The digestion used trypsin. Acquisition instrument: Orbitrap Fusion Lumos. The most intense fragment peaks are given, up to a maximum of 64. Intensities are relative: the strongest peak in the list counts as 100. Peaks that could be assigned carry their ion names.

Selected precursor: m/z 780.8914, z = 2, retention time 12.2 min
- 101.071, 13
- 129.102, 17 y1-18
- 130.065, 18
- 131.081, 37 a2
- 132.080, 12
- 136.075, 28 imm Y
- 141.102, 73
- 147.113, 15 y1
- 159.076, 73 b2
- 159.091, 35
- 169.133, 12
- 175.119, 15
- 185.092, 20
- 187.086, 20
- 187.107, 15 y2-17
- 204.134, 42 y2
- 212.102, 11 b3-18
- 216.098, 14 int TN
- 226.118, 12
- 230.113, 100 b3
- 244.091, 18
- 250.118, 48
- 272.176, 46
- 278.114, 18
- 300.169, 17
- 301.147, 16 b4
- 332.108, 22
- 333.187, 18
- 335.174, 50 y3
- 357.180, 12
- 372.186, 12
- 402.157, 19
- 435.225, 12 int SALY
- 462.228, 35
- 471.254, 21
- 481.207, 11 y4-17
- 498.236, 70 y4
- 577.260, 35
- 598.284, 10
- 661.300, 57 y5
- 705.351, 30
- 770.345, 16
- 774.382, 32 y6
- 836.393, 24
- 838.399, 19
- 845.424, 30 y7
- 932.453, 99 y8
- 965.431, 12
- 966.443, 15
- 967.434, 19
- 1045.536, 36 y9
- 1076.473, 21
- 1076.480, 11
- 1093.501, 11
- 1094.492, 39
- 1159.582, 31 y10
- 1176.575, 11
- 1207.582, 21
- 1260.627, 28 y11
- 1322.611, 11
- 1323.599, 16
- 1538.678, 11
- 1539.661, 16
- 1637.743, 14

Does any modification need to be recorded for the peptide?
No, none.

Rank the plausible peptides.
SAAATNLSALYYMGK, secure, 99%

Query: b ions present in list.
b2, b3 and b4.

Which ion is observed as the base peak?
Identity of m/z 230.113: b3 - the first 3 residues (SAA), charge 1+.

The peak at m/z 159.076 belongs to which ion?
That peak, m/z 159.076, is b2: the first 2 residues (SA), charge 1+.